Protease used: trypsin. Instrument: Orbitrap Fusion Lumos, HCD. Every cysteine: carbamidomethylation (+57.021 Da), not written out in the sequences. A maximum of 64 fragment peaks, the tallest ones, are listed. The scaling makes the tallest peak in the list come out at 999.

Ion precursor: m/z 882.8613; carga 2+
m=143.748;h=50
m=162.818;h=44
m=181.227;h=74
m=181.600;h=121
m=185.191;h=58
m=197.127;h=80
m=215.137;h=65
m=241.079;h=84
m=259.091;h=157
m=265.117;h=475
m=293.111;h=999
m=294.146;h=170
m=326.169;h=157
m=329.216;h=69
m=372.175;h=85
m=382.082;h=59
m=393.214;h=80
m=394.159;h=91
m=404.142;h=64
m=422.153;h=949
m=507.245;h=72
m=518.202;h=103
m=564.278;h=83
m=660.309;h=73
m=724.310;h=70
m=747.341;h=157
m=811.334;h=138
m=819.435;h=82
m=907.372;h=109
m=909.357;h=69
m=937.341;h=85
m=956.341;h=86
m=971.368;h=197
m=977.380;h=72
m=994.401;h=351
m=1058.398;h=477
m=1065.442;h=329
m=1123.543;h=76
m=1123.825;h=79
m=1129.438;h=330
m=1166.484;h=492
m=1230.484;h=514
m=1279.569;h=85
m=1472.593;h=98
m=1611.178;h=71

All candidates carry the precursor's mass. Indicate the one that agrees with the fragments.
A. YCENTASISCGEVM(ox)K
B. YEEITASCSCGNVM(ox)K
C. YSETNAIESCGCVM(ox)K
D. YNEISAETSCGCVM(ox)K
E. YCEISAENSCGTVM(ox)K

Option B. Matched b and y ions stand at 2 for A, 11 for B, 2 for C, 2 for D and 3 for E.

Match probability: 99%
Peak assignments:
197.13 internal IT-H2O
215.14 internal IT
241.08 internal EE-H2O
259.09 internal EE
265.12 a2
293.11 b2
294.15 y2
329.22 y3-CH4SO
372.18 internal EEI
393.21 y3
394.16 a3
404.14 b3-H2O
422.15 b3
564.28 y5
660.31 y6-CH4SO
724.31 y6
747.34 y7-CH4SO
811.33 y7
907.37 y8-CH4SO
971.37 y8
994.40 y9-CH4SO
1058.40 y9
1065.44 y10-CH4SO
1129.44 y10
1166.48 y11-CH4SO
1230.48 y11
1279.57 y12-CH4SO